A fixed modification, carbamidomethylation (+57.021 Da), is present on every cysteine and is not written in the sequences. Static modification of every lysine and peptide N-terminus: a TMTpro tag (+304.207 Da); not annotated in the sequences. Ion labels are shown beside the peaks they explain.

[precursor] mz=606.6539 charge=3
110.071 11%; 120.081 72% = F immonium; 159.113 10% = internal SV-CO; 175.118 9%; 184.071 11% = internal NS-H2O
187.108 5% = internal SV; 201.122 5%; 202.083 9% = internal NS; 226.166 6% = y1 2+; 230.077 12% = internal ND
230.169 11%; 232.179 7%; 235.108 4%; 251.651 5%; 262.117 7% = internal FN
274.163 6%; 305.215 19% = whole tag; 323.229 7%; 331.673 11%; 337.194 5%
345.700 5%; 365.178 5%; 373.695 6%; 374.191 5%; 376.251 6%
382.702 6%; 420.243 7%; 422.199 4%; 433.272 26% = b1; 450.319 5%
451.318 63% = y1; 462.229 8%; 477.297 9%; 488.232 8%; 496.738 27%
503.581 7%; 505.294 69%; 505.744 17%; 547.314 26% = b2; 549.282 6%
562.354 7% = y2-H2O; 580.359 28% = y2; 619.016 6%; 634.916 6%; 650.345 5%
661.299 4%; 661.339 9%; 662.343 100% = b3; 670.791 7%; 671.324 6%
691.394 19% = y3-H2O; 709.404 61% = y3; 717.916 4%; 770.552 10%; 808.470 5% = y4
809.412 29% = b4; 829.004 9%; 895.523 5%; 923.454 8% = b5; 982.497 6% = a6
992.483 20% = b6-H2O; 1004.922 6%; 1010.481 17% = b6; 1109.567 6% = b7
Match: QNDFNSVEEK
Estimated confidence: almost certain, 99%
Competing matches: none
Modified residues: only the fixed ones; Calculated monoisotopic mass: 1816.9452 Da; Matched intensity: 62%; Bond coverage: 9 of 9; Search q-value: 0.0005; Measured neutral mass: 1816.940 Da; Order not shown by the fragments: none

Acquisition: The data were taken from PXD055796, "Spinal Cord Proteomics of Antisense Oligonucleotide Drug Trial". Organism(s): Homo sapiens. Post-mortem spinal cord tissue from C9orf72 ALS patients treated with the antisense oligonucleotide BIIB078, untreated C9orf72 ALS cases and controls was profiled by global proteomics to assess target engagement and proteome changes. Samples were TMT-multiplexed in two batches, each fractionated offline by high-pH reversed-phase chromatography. Sample details: run type: fraction series; material: spinal cord tissue; extract: high-pH reversed-phase peptide fraction; fraction: 49. Digestion protease: trypsin. Spectra were recorded on Orbitrap Astral using HCD fragmentation.